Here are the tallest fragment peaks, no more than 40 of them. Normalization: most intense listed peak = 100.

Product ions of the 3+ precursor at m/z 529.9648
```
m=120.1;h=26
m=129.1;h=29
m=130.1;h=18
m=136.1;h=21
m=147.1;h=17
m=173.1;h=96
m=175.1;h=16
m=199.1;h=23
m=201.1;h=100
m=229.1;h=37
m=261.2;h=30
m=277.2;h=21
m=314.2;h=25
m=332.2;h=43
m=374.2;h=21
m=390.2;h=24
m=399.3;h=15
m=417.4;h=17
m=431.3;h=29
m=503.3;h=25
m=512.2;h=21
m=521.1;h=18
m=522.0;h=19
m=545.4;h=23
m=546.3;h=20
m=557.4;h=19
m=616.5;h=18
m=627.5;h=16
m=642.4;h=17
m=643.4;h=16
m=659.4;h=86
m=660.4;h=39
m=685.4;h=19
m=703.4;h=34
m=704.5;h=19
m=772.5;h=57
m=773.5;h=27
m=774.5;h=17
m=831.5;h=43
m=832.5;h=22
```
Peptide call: TVLIM[Oxidation]ELINNVANK, probability 0.99
PTMs: oxidation on M5
Cleavages seen: 10 of 13
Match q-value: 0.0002
Organism: Toxoplasma gondii
Measured neutral mass: 1586.873 Da
Residues whose order the peaks leave open: T1-V2, I4-E6
Annotation:
- 147.1: y1
- 261.2: y2
- 332.2: y3
- 431.3: y4
- 545.4: y5
- 659.4: y6
- 772.5: y7
- 201.1: b2
- 314.2: b3
- 703.4: b6
- 129.1: y1-H2O
- 642.4: y6-NH3
- 173.1: a2
- 685.4: b6-H2O or y12-H2O++
- 660.4: y6 isotope
- 704.5: b6 isotope
- 773.5: y7 isotope

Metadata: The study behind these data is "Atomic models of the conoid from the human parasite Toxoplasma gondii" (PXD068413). Sample species: Toxoplasma gondii. The sample was digested using trypsin. Note that the instrument was Orbitrap Eclipse. Fragments were measured at unit resolution, so match them within 0.5 m/z.